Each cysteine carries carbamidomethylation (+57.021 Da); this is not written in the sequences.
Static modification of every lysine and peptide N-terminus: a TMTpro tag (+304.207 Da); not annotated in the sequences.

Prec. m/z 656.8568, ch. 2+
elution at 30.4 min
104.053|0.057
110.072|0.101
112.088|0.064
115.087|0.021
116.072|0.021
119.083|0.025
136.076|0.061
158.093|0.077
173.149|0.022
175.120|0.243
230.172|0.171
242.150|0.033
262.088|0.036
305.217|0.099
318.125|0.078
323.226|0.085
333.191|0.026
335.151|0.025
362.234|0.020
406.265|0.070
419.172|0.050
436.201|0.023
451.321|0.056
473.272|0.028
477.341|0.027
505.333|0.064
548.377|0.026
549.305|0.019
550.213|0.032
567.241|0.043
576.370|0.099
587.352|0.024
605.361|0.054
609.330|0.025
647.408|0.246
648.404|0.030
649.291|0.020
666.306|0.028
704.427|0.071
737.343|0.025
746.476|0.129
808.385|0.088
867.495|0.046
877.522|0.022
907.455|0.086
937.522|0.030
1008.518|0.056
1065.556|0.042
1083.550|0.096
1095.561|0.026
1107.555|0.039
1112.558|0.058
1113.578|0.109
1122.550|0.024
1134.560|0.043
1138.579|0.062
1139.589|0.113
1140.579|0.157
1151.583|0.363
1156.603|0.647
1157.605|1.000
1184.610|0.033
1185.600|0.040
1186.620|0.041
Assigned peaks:
175.120 y1
335.151 y2
436.201 y3
567.241 y4
666.306 y5
737.343 y6
808.385 y7
907.455 y8
406.265 b1
505.333 b2
576.370 b3
647.408 b4
746.476 b5
877.522 b6
158.093 y1-NH3
318.125 y2-NH3
419.172 y3-NH3
550.213 y4-NH3
477.341 a2
548.377 a3
242.150 int VAA
104.053 Imm-M
112.088 Imm-R-NH3
305.217 tag ion
Putative peptide: TVAAVMTCR
Posterior probability: 99%
Modified residues: only the fixed ones
Formula: C48[13C]7H98N14[15N]2O16S2
Theoretical neutral mass: 1311.6964 Da
Explained intensity: 31%
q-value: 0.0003
Protein match: ER membrane protein complex subunit 1 (Emc1, Q8C7X2)
Residues: 332-340
Observed mass: 1311.699 Da
Order taken from the database: none

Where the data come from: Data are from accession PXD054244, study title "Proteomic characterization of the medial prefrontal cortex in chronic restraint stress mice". Sample organism: Mus musculus. Conditions of this sample: material: medial prefrontal cortex. Cleaved with trypsin. The instrument was Orbitrap Fusion Lumos.